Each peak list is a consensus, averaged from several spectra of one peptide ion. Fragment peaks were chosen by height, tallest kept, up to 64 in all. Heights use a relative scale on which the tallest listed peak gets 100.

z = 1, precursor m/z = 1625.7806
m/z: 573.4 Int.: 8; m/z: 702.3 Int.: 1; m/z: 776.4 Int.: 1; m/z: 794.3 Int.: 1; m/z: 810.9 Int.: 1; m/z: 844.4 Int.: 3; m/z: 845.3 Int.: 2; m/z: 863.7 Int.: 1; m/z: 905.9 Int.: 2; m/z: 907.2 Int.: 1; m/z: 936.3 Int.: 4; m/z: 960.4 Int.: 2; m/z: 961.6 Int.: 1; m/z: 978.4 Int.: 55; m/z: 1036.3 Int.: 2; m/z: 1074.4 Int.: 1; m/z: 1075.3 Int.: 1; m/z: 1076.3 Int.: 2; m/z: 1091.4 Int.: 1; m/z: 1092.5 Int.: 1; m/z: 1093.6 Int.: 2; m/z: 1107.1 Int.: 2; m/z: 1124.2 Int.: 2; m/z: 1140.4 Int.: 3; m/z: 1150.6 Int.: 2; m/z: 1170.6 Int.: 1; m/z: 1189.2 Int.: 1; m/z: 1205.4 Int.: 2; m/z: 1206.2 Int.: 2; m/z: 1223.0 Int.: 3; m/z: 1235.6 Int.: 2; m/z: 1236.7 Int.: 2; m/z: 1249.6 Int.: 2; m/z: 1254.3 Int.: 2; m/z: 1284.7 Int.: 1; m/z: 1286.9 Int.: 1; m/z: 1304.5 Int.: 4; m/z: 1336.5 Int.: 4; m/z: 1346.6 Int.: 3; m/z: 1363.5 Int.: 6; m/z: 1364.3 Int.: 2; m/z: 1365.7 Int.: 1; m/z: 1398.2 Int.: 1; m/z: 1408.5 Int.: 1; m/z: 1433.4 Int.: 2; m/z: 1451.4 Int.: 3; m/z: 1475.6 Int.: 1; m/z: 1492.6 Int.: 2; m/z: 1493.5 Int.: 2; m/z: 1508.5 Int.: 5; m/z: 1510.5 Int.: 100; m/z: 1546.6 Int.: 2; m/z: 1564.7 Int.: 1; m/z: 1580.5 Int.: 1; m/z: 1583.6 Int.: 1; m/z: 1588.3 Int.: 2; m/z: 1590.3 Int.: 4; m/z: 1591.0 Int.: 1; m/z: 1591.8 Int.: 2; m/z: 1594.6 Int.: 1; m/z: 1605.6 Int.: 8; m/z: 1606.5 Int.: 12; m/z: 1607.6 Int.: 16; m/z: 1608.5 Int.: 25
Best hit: DFNVGDYIEAVLDR
Probability: 0.99
Could also be: n/a
PTMs: none; Explained intensity: 58%; Bond coverage: 3 of 13; Protein's organism: Rattus norvegicus; Residues the ladder does not order: F2-N3, V4-D6, Y7-R14
Explained peaks: {"y8": 978.4, "y11": 1249.6, "y13": 1510.5, "p-H2O": 1607.6, "p-NH3": 1608.5}

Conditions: Sample from Rattus norvegicus. MS2 fragmentation method: CID. The fragment scans are low resolution (about ±0.5 m/z).